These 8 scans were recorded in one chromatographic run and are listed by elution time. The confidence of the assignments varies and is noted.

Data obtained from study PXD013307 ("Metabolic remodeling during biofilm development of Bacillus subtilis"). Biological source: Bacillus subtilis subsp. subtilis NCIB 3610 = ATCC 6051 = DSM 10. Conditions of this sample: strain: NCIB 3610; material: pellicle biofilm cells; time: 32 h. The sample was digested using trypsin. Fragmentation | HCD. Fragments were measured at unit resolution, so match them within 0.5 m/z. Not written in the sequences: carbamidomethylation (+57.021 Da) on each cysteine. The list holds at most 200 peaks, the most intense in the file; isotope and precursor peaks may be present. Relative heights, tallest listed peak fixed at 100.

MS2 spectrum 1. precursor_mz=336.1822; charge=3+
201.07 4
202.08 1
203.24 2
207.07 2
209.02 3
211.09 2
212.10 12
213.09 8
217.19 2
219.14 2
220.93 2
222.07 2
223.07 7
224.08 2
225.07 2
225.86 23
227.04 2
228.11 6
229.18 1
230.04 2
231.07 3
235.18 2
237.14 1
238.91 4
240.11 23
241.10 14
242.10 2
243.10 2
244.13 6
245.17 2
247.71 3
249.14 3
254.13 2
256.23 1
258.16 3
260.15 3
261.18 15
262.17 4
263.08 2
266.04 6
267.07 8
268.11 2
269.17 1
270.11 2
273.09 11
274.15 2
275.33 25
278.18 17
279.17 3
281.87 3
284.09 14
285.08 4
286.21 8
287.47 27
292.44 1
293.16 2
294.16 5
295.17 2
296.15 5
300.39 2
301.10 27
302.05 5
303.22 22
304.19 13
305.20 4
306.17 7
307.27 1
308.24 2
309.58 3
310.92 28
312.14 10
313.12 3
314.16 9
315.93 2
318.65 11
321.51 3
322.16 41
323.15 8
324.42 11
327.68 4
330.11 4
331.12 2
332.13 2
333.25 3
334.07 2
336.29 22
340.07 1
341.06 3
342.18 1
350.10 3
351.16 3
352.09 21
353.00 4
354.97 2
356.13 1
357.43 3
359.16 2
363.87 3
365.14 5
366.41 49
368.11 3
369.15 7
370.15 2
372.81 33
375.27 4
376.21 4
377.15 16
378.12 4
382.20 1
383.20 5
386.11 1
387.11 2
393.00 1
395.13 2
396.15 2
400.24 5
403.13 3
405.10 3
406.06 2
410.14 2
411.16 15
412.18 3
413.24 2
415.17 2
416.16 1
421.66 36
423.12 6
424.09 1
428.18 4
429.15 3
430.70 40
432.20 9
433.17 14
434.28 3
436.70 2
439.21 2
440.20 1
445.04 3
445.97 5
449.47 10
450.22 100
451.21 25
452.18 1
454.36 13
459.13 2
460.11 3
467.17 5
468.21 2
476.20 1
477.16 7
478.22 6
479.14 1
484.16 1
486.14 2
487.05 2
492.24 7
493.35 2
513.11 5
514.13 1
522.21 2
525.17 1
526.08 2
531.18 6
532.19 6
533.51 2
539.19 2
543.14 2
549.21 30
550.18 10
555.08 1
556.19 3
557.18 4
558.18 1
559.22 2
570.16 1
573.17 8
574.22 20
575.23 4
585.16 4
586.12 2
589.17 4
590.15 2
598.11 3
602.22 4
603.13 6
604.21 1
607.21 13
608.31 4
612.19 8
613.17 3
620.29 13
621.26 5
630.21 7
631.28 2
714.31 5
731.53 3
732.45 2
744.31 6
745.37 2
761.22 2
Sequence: EQEAVFRK, probability 90%
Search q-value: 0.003; Order not fixed by the main ion series: E1-E3
Marked peaks:
303.22 y2
450.22 y3
549.21 y4
275.33 y4^2
620.29 y5
310.92 y5^2
387.11 b3
557.18 b5
430.70 b7^2
432.20 y3-H2O
433.17 y3-NH3
240.11 b2-H2O
421.66 b7-H2O^2
434.28 y3-NH3 13C
451.21 y3 13C
550.18 y4 13C
558.18 b5 13C
621.26 y5 13C

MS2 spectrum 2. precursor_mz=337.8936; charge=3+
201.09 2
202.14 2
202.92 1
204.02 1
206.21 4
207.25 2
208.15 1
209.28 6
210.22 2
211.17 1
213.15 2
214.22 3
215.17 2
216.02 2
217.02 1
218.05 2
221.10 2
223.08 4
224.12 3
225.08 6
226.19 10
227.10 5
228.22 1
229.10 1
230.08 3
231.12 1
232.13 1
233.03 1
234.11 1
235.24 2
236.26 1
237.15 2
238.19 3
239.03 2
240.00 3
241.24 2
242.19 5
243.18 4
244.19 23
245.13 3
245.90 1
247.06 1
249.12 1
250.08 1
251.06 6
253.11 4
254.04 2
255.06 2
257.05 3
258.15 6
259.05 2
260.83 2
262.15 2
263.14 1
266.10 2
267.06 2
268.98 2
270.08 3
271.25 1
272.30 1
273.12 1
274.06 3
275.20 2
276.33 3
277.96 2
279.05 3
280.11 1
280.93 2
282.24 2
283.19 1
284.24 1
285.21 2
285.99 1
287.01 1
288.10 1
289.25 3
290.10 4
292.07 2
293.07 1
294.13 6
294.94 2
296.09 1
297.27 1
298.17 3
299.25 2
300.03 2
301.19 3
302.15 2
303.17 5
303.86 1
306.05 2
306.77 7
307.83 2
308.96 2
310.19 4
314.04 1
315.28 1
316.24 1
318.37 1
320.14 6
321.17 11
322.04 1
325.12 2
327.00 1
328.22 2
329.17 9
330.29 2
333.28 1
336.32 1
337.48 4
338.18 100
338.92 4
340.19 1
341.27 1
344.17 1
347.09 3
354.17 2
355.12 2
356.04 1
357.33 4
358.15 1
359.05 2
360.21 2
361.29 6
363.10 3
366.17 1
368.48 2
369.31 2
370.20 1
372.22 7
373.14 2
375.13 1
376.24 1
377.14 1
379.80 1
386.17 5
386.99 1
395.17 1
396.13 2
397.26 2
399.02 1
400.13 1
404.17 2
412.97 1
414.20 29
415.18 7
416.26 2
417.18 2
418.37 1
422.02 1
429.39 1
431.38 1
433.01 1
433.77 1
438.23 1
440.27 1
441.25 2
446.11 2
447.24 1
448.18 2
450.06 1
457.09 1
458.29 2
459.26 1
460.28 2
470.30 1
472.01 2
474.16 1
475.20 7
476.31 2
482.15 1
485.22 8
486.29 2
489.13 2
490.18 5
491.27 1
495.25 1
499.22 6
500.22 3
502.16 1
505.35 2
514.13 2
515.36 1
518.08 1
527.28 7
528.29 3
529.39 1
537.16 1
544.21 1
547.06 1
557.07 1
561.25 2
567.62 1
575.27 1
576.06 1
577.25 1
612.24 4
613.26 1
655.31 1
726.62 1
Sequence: RTVGIIKPK, probability 80%; another sequence or form, probability 20%
Marked peaks:
244.19 y2
372.22 y3
485.22 y4
258.15 b2
414.20 b4
527.28 b5
321.17 b6^2
226.19 y2-H2O
230.08 a2
329.17 a3
373.14 y3 13C
415.18 b4 13C
486.29 y4 13C

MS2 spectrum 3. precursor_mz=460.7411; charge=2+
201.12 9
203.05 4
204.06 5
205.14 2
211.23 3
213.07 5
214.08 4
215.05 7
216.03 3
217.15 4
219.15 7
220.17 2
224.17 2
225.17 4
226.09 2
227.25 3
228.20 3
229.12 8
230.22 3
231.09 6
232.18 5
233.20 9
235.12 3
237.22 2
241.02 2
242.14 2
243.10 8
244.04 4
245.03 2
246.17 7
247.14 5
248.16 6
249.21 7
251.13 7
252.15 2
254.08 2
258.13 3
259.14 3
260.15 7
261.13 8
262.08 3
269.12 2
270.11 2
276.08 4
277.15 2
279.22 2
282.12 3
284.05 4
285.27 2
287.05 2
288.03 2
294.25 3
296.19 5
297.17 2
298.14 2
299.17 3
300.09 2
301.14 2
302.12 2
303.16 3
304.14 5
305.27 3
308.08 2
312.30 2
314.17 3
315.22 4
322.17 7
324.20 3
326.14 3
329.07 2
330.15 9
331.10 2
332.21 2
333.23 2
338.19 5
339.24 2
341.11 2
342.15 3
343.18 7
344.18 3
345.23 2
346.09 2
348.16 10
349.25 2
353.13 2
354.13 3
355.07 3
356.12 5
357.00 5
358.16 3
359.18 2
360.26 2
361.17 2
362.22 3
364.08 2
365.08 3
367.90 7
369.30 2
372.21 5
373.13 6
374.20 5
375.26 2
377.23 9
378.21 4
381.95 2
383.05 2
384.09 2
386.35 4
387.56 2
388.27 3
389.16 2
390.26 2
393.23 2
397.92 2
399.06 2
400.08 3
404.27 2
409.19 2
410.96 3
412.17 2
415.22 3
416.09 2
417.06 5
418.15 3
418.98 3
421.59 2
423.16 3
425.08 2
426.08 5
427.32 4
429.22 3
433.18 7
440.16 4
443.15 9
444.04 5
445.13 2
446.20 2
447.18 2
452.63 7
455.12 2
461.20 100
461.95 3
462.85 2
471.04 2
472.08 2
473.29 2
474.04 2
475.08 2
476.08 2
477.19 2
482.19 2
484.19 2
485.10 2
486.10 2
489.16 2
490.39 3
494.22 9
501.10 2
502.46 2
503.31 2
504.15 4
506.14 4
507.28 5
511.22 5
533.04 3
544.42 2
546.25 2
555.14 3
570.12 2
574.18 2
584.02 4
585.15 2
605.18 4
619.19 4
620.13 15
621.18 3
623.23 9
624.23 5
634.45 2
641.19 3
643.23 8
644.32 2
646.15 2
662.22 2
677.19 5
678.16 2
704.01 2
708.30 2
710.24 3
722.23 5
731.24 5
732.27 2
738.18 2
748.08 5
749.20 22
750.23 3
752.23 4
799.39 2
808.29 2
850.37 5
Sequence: ATELEMVK, probability 25%; [Acetyl]-M[Oxidation]ARSRNK, probability 15%; another sequence or form, probability 60%
Marked peaks for the leading candidate:
246.17 y2
377.23 y3
506.14 y4
302.12 b3
415.22 b4
544.42 b5

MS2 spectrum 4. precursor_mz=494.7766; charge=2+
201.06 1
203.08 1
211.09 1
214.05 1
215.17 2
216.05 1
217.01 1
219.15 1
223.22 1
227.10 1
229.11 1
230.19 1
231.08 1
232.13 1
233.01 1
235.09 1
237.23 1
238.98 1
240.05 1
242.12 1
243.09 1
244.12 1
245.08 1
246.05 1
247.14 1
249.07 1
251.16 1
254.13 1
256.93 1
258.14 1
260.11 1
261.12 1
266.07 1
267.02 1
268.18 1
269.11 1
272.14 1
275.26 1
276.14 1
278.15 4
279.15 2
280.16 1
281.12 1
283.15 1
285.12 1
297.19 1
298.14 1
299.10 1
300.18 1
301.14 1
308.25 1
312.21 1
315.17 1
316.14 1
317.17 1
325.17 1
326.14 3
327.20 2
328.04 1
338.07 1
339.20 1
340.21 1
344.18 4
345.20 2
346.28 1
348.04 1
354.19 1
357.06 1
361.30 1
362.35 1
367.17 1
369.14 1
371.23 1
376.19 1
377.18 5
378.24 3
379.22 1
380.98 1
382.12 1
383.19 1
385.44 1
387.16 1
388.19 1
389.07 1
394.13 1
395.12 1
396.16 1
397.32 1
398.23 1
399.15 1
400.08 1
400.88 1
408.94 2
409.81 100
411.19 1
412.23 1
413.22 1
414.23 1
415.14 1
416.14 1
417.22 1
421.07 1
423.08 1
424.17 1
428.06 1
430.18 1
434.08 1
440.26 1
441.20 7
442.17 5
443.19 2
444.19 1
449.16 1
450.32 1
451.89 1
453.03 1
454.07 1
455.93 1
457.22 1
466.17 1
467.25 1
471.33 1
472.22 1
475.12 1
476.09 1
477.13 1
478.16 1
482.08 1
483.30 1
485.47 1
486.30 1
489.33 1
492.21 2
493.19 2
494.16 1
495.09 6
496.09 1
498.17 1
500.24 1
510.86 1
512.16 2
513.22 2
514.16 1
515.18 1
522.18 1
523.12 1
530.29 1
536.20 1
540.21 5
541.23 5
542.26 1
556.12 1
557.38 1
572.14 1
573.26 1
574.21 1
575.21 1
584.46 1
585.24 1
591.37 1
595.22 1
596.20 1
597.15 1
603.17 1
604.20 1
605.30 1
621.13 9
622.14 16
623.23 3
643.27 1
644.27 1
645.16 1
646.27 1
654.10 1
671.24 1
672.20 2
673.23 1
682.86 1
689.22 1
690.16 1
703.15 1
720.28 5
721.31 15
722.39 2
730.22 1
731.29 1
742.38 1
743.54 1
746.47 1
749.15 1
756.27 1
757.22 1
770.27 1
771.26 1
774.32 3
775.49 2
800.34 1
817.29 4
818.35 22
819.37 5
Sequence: no peptide assigned

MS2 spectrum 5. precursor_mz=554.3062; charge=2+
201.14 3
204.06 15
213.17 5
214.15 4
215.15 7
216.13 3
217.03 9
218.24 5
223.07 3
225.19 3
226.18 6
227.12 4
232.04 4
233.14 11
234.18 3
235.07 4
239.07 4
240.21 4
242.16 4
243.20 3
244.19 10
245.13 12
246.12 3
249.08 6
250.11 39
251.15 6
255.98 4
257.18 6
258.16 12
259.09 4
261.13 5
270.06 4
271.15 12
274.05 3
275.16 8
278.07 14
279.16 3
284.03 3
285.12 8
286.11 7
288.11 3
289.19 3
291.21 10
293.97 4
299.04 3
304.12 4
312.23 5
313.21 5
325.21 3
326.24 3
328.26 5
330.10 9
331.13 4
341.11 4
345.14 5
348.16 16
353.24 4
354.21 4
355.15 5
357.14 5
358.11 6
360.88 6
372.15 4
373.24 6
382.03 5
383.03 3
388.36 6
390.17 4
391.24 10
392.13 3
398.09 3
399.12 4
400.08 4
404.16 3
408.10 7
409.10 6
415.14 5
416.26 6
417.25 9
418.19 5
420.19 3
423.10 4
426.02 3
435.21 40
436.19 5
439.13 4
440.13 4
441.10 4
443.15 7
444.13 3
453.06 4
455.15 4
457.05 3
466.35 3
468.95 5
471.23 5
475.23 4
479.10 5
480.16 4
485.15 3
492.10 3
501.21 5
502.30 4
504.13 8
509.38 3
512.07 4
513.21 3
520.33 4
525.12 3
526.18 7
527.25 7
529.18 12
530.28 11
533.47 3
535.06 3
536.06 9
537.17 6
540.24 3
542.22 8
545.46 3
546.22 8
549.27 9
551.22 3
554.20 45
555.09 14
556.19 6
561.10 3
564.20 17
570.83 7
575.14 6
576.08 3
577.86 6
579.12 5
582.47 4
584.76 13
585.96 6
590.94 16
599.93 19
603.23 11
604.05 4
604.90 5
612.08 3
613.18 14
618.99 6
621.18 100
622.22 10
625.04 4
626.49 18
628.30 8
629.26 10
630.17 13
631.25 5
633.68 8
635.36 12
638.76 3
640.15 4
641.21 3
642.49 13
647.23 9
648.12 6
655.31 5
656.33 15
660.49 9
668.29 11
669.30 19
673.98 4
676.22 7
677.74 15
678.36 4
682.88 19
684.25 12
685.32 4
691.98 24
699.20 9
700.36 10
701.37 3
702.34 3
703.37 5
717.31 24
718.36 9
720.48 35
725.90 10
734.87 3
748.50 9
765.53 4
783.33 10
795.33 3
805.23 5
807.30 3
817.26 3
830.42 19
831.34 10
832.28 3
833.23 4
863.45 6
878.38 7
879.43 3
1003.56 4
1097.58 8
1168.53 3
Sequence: NYISEIIQK, probability 90%
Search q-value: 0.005; Order not fixed by the main ion series: N1-Y2, E5-I6, Q8-K9
Marked peaks:
275.16 y2
630.17 y5
717.31 y6
830.42 y7
278.07 b2
391.24 b3
720.48 b6
700.36 y6-NH3
250.11 a2
392.13 b3 13C
631.25 y5 13C
701.37 y6-NH3 13C
718.36 y6 13C
831.34 y7 13C

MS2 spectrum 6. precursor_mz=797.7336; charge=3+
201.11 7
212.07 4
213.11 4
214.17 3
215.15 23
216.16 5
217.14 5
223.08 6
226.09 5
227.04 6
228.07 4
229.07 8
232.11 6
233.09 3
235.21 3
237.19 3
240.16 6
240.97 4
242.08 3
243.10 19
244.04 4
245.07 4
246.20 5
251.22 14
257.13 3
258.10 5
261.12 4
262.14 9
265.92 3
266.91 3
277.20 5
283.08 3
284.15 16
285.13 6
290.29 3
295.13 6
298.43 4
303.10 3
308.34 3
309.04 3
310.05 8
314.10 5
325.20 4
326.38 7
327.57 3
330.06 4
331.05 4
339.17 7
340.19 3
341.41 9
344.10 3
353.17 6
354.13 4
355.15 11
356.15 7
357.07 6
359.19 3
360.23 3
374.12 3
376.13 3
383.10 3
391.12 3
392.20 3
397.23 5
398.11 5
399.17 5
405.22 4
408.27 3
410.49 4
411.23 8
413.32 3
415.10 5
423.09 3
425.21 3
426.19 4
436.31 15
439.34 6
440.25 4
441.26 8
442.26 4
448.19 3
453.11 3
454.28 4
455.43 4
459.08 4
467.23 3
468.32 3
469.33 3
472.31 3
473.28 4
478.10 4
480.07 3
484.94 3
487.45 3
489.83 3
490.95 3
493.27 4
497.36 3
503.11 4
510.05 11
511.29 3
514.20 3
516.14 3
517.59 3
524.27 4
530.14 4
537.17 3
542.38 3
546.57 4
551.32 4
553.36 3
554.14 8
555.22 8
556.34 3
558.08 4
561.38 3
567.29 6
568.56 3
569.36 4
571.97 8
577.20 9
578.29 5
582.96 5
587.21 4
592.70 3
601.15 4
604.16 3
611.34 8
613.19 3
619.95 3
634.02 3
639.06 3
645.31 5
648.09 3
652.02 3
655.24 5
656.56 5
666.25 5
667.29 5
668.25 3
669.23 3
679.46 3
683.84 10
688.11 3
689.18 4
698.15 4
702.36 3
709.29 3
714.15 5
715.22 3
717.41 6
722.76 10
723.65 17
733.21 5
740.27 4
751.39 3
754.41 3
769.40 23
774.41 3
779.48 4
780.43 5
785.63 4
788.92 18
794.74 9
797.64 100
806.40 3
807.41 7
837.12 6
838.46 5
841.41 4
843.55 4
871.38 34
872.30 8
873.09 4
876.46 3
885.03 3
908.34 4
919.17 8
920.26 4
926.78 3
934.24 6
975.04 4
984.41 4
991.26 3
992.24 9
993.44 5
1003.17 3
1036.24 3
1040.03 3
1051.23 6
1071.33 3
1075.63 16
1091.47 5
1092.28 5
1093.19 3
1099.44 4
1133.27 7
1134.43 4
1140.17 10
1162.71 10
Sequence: none found

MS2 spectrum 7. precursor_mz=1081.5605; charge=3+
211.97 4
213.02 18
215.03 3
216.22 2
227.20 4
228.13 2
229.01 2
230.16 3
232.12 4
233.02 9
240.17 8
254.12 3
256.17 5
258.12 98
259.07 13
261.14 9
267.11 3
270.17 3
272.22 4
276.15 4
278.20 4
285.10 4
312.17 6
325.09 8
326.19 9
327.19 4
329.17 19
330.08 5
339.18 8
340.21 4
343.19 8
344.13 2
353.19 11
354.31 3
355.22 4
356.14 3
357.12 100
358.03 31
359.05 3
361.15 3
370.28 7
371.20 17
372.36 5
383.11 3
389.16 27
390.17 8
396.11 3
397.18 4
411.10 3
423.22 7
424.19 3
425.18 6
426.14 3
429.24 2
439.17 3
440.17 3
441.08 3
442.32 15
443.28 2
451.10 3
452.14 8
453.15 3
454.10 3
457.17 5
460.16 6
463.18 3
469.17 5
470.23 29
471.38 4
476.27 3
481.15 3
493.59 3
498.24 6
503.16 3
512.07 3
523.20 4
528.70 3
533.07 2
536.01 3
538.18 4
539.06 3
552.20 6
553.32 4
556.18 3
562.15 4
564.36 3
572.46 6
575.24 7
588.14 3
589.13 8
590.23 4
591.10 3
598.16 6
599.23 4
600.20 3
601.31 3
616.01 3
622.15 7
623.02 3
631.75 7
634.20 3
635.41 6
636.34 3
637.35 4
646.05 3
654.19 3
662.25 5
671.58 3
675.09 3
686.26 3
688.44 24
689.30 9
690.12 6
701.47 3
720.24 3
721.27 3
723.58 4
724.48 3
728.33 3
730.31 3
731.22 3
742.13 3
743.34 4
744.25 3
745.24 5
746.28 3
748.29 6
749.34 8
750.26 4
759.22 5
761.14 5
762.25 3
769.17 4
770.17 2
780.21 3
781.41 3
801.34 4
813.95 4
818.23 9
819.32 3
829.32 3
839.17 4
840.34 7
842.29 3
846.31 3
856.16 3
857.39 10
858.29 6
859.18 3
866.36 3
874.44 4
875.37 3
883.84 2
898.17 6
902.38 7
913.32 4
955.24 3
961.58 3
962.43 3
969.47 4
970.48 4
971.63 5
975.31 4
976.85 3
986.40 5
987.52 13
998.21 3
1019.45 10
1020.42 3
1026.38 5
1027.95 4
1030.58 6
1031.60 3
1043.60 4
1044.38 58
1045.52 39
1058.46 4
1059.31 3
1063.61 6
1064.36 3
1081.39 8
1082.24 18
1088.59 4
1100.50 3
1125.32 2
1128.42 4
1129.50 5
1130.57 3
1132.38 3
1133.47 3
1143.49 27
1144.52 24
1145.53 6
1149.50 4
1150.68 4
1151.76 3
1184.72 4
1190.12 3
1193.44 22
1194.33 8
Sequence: SAVVIPYQPNGTVEYLIAAIVPEEHEFEK, probability 90%
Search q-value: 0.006; Order not fixed by the main ion series: S1-V3, P6-Y7, P9-I20, P22-E23, E26-K29
Marked peaks:
552.20 y4
689.30 y5
818.23 y6
1044.38 y8
1143.49 y9
1193.44 y21^2
258.12 b3
357.12 b4
470.23 b5
730.31 b7
339.18 b4-H2O
857.39 b16-H2O^2
329.17 a4
442.32 a5
358.03 b4 13C
471.38 b5 13C
690.12 y5 13C
819.32 y6 13C
1045.52 y8 13C

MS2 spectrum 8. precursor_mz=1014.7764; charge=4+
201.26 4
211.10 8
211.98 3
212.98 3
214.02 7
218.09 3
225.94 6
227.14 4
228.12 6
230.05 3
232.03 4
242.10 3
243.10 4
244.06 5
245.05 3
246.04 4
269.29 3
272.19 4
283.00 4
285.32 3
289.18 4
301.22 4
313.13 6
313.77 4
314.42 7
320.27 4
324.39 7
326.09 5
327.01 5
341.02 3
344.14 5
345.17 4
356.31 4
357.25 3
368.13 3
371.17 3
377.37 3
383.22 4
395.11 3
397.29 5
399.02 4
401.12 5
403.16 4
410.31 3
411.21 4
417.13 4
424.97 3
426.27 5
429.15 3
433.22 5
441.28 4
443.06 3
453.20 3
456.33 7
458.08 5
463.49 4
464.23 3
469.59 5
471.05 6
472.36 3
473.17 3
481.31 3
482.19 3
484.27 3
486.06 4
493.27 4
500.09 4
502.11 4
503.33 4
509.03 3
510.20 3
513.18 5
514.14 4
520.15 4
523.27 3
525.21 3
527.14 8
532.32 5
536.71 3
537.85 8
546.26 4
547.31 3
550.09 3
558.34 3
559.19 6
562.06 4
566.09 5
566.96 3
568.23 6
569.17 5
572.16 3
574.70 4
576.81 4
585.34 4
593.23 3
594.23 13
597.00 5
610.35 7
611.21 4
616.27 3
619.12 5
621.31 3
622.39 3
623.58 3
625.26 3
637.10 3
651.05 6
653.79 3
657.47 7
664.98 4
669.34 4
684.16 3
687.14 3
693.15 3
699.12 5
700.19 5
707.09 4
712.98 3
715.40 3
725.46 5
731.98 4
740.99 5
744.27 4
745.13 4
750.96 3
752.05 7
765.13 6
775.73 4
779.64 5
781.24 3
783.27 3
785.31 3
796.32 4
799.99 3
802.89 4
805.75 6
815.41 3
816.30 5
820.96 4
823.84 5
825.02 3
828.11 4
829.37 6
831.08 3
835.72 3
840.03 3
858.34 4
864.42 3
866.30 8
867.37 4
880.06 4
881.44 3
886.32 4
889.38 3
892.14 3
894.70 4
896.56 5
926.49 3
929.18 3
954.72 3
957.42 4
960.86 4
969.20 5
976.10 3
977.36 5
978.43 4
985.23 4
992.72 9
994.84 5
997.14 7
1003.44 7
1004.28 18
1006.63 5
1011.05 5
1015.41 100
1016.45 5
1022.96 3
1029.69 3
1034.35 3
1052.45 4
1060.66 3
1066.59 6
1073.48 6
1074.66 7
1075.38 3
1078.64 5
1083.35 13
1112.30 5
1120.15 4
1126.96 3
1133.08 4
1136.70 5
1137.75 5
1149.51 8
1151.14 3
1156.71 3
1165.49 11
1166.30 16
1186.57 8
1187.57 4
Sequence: no peptide assigned